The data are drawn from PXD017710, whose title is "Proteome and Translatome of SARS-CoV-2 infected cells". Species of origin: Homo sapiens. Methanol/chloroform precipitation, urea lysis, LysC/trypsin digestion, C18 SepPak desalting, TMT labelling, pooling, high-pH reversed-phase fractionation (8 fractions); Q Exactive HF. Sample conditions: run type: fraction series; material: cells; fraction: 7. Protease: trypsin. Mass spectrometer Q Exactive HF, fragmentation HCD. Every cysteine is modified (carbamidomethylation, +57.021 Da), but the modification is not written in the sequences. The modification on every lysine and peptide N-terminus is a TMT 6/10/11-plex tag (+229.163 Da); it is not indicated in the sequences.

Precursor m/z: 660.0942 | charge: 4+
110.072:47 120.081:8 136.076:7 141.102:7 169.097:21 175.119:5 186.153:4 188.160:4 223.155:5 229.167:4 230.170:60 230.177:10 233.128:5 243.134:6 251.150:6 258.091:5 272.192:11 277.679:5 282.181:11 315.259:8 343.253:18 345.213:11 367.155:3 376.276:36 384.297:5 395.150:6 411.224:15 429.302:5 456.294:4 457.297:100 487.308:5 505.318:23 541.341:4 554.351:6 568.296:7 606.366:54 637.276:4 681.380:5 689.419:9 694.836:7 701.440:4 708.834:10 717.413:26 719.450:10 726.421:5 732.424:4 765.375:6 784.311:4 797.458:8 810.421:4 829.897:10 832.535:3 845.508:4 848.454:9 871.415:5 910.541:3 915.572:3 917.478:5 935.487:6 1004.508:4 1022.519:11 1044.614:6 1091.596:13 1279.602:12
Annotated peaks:
110.07  immonium H
136.08  immonium Y
223.16  internal-HI-CO
230.17  intact tag
243.13  internal-IE
251.15  internal-HI
258.09  internal-PC
315.26  a1
343.25  b1
376.28  y1
395.15  internal-PCH
429.30  a2
457.30  b2
487.31  y2-H2O
505.32  y2
554.35  b3
568.30  y12 3+
606.37  y3
637.28  internal-PCHIE
689.42  a4
701.44  y4-H2O
708.83  b10 2+
717.41  b4
719.45  y4
765.38  b11 2+
784.31  internal-PCHIEM(ox)
829.90  b12 2+
832.54  y5
848.45  b5
915.57  y6-CH4SO
917.48  b6-H2O
935.49  b6
1004.51  b7-H2O
1022.52  b7
1044.61  y7-CH4SO
1091.60  y7-NH3
1279.60  b9
Proposed sequence: INPYMSSPCHIEM(ox)ILTEK
Confidence: almost certain, 99%
Chemical formula: C110[13C]8H191N25[15N]2O34S3
Calculated mass: 2636.3418 Da
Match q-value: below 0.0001
Organism: Homo sapiens
Residues the ladder does not order: P8-C9